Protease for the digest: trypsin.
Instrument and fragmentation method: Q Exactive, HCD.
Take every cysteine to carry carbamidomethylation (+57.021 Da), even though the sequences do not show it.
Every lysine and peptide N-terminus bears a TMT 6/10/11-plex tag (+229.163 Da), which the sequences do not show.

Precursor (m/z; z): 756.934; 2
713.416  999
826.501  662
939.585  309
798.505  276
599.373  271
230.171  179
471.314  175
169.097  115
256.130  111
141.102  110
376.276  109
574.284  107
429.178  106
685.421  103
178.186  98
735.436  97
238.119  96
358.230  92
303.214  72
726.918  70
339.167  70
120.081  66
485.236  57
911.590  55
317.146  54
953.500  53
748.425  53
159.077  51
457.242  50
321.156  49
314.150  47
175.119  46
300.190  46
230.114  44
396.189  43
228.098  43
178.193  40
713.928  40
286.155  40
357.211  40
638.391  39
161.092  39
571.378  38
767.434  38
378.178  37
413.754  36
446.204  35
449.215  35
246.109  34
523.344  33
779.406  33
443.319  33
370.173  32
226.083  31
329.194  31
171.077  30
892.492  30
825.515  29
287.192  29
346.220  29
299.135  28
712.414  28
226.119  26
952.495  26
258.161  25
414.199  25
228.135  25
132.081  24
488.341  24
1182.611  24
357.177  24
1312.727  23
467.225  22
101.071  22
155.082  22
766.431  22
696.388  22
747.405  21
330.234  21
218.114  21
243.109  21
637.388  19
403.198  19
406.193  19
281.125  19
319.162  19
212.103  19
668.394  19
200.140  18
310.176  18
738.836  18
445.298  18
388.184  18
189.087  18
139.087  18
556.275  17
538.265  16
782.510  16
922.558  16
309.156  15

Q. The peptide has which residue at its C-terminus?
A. A, that is, alanine.

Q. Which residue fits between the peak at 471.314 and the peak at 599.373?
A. They sit 128.059 apart, and that matches glutamine (Q) (residue mass 128.059).

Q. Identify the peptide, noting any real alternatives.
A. GALQNIIPASTGAA
Estimated probability: 99%

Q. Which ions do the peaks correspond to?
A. immonium Q = 101.071, int(PA-CO) = 141.102, int(AS) = 159.077, y(2)+ = 161.092, int(PA) = 169.097, int(ST-H2O) = 171.077, int(ST) = 189.087, int(NI-CO) = 200.140, int(TGA-H2O) = 212.103, y(3)+ = 218.114, int(STG-H2O) = 228.098, int(NI) = 228.135, int(TGA) = 230.114, tag ion = 230.171, int(PAS-H2O) = 238.119, int(QN) = 243.109, int(STG) = 246.109, int(PAS) = 256.130, b(1)+ = 287.192, int(ASTG) = 317.146, y(4)+ = 319.162, a(2)+ = 330.234, int(PAST) = 357.177, b(2)+ = 358.230, y(5)-H2O+ = 388.184, y(5)+ = 406.193, int(PASTG) = 414.199, a(3)+ = 443.319, b(3)+ = 471.314, int(PASTGA) = 485.236, y(7)-H2O+ = 556.275, a(4)+ = 571.378, y(7)+ = 574.284, b(4)+ = 599.373, a(5)+ = 685.421, b(5)-NH3+ = 696.388, b(5)+ = 713.416, precursor-NH3++ = 748.425, a(6)+ = 798.505, b(6)+ = 826.501, a(7)+ = 911.590, b(7)-NH3+ = 922.558, b(7)+ = 939.585

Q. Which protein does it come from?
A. Glyceraldehyde-3-phosphate dehydrogenase (GAPDH, P04406), residues 201 to 214.

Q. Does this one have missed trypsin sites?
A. The peptide contains none.

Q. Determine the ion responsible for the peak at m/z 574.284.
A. At m/z 574.284: y(7)+, corresponding to the last 7 residues (PASTGAA), charge 1+.